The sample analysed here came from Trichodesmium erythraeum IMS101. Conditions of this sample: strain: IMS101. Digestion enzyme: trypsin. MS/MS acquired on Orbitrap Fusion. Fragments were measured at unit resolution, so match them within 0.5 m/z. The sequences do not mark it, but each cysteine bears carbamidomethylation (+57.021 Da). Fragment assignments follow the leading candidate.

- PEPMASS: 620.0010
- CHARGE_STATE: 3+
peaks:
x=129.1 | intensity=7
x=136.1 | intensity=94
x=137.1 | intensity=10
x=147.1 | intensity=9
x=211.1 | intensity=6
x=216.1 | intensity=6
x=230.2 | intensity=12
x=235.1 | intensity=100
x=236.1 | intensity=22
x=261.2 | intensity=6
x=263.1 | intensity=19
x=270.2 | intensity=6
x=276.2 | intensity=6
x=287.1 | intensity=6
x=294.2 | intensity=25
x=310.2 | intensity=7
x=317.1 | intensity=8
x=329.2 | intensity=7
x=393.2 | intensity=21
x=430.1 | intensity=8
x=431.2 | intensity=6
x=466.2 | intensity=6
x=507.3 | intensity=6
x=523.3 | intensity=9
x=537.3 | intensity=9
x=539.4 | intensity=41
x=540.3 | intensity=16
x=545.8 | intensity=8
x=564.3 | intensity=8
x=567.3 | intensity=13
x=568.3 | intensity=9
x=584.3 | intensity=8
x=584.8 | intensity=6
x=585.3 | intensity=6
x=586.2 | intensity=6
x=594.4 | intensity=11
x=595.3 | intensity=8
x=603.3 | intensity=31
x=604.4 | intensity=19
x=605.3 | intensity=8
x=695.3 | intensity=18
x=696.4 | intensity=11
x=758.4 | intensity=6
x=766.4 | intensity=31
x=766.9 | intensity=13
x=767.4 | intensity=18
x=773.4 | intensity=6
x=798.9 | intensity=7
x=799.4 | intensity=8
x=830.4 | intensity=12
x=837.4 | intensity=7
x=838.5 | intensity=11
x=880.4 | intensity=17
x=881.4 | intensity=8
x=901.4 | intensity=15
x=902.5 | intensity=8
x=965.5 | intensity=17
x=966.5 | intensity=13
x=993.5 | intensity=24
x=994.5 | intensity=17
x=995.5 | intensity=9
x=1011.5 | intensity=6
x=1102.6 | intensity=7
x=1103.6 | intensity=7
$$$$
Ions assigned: 147.1 -> y1 +K, 294.2 -> y2 +M(ox), 393.2 -> y3 +V, 603.3 -> y5 +PL, 773.4 -> y7 +GI, 830.4 -> y8 +G, 901.4 -> y9 +A, 798.9 -> y15^2+, 263.1 -> b2 +YV, 129.1 -> y1-H2O, 276.2 -> y2-H2O, 586.2 -> y5-NH3, 235.1 -> a2, 136.1 -> imm Y, 902.5 -> y9 13C
Suggested sequence: YVTTNLHQAGGIPLVM(ox)K (firm)
Modified residues: oxidation on M16
Molecular formula: C83H136N22O24S
Precursor error: -0.4 ppm
Share of listed intensity explained: 40%
Bond coverage: 8 of 16
From protein: Dihydroxy-acid dehydratase (ilvD, Q11AD1)
Location: 313-329
Protein's organism: Trichodesmium erythraeum
Neutral mass: 1856.981 Da
Order not shown by the fragments: Y1-V2, T3-Q8, G11-I12, P13-L14